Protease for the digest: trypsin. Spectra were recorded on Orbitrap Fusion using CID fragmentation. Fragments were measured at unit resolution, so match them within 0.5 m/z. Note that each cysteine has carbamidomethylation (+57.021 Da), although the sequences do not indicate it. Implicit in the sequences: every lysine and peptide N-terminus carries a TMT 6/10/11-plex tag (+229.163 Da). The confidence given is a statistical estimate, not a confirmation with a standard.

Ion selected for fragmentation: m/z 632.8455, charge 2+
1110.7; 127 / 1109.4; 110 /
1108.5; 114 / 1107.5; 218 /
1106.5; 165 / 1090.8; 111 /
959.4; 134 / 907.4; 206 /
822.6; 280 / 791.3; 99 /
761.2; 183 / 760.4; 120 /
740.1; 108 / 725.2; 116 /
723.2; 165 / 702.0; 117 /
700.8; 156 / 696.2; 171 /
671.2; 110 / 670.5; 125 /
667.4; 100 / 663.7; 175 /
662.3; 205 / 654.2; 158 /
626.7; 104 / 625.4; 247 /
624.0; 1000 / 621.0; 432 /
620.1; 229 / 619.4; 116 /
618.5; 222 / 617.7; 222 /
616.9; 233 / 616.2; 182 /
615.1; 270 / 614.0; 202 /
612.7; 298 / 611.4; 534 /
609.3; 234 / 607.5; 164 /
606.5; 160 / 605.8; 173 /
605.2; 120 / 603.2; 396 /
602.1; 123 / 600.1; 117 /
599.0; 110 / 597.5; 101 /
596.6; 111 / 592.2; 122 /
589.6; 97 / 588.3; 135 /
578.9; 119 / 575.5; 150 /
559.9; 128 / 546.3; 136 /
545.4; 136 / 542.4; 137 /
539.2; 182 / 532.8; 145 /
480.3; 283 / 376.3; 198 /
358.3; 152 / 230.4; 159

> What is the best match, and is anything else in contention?
QFAFVHMR
Conf.: very likely

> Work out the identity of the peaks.
358.3 b1, 542.4 y4, 624.0 parent-H2O(2+), 723.2 b4, 760.4 y6, 822.6 b5, 907.4 y7, 959.4 b6, 1090.8 b7

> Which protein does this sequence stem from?
RNA-binding protein 14 (RBM14, Q96PK6), residues 36 to 43.

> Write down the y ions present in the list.
y4, y6 and y7.

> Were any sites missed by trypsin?
Zero missed sites.

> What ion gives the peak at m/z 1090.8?
Assignment for m/z 1090.8: b7, i.e. the first 7 residues (QFAFVHM), charge 1+.